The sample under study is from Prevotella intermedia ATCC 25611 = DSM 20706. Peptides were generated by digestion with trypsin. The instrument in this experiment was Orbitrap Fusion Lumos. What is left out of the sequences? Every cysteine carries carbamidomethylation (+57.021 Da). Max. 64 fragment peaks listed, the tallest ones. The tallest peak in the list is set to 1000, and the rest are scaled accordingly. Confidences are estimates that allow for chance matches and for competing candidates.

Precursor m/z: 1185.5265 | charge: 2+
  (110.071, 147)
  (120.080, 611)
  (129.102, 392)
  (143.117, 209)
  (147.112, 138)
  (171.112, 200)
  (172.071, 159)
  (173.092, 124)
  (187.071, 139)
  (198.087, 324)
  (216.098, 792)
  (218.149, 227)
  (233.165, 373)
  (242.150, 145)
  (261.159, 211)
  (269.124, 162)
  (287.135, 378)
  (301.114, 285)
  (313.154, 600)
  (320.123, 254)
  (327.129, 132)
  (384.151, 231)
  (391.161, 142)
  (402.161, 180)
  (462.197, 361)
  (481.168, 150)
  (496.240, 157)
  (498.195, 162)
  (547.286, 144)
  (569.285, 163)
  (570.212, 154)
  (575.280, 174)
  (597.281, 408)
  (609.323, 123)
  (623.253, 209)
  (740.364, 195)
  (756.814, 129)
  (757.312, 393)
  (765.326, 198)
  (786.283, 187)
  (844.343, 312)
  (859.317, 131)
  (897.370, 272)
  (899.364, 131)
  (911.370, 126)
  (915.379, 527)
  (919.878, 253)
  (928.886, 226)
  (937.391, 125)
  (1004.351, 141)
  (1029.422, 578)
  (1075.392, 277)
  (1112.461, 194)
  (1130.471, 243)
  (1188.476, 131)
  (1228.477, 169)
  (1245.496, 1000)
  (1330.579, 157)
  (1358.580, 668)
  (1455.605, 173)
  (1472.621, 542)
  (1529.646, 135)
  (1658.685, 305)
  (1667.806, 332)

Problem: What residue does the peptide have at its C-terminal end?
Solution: F (phenylalanine).

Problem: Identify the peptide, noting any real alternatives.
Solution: GIASMHCSANTDLNGENTAIFF
Confidence: 0.99

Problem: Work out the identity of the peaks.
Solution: 110.071 [imm H], 120.080 [imm F], 143.117 [a2], 171.112 [b2], 172.071 [int NG], 173.092 [int TA], 187.071 [int GE], 198.087 [int NT-18], 216.098 [int NT], 233.165 [int IF-28], 242.150 [b3], 261.159 [int IF], 269.124 [int ANT-18], 287.135 [int ANT], 301.114 [int NGE], 313.154 [y2], 402.161 [int ANTD], 569.285 [a6], 597.281 [b6], 623.253 [b12^2], 756.814 [b15-17^2], 757.312 [b7], 765.326 [b15^2], 844.343 [b8], 897.370 [b9-18], 915.379 [b9], 928.886 [b18-17^2], 937.391 [b18^2], 1029.422 [b10], 1112.461 [b11-18], 1130.471 [b11], 1228.477 [b12-17], 1245.496 [b12], 1330.579 [a13], 1358.580 [b13], 1455.605 [b14-17], 1472.621 [b14], 1529.646 [b15], 1658.685 [b16]

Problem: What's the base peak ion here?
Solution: Ion b12 is the peak at m/z 1245.496: the first 12 residues (GIASMHCSANTD), charge 1+.

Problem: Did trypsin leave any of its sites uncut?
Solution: No, none.